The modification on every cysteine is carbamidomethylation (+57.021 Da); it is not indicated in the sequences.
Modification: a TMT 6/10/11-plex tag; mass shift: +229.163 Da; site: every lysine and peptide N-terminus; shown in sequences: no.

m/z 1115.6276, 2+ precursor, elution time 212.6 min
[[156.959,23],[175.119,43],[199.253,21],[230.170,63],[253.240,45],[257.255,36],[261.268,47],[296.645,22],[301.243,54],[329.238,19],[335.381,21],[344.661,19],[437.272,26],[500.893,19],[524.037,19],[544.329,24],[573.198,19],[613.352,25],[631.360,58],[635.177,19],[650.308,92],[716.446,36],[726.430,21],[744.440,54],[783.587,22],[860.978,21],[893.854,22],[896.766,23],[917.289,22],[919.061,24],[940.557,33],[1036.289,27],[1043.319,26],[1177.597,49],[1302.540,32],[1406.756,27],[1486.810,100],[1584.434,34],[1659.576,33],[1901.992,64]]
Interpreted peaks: 175.119 [y1 +R]; 650.308 [y6]; 1177.597 [y11]; 1486.810 [y14 +PVI]; 1901.992 [y18]; 329.238 [b1 +V]; 544.329 [b3 +QS]; 631.360 [b4 +S]; 744.440 [b5 +L]; 940.557 [b7 +PV]; 613.352 [b4-H2O]; 726.430 [b5-H2O]; 301.243 [a1]; 716.446 [a5]; 230.170 [tag ion]
Shortlist:
  VQSSLPVISVILDTSTADR (very likely)
Calculated mass: 2229.2419 Da; Matched intensity: 53%; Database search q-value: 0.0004; From protein: Fibrillin 1 (MGAL_10B012174, A0A8B6BVV5)

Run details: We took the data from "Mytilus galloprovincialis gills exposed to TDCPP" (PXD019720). The biological source of the sample is Mytilus galloprovincialis. Recorded for this sample: run type: fraction series; material: gills; mixed conditions: control, solvent control (acetone) and TDCPP 10 µg/L at 7 and 28 days; extract: high pH reversed-phase peptide fraction; fraction: fraction 6. Digest: trypsin. Data were collected on LTQ Orbitrap Elite.